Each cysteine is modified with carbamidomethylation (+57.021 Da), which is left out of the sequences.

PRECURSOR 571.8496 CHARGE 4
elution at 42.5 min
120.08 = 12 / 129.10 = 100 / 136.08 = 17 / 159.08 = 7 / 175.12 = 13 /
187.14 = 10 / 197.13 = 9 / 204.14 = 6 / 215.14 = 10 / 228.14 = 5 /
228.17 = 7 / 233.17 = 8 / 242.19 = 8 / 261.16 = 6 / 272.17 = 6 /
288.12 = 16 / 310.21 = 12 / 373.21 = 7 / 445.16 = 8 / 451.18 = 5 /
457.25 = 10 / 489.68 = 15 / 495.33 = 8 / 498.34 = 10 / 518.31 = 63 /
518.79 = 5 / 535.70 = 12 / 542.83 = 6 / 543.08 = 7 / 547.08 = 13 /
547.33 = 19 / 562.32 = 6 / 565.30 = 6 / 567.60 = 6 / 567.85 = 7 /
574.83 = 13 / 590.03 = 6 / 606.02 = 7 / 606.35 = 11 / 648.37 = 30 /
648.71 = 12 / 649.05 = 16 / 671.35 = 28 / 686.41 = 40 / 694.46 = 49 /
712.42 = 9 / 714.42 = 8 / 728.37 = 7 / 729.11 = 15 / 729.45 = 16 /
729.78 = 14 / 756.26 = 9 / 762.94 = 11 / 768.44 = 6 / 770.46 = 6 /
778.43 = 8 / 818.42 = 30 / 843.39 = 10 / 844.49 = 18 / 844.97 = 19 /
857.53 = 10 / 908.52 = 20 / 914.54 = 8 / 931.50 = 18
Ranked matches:
1) VKLKKYTKFLFVRDPFVR (99%)
Calculated mass: 2283.3620 Da
Precursor mass error: +3.2 ppm
Explained intensity: 37%
Protein's organism: Homo sapiens
Neutral mass: 2283.369 Da
Order not fixed by the main ion series: K5-Y6, L10-D14, P15-V17
Fragment annotation: y(4) = 518.31; y(16)³⁺ = 686.41; y(10)²⁺ = 648.37; y(14)²⁺ = 908.52; y(17)⁴⁺+i = 547.33; imm Y = 136.08; y(15)³⁺+i = 649.05; y(17)³⁺ = 729.11; y(9)²⁺ = 574.83; y(17)⁴⁺ = 547.08; y(1) = 175.12; imm F = 120.08; y(15)³⁺ = 648.71; y(14)³⁺+i = 606.35; y(12)²⁺ = 762.94; y(11)²⁺ = 712.42; b(8)²⁺ = 495.33; b(2) = 228.17; y(14)³⁺ = 606.02

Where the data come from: Sample source (organism): Homo sapiens. Enzyme used for proteolysis: trypsin. For these spectra the fragmentation method was HCD.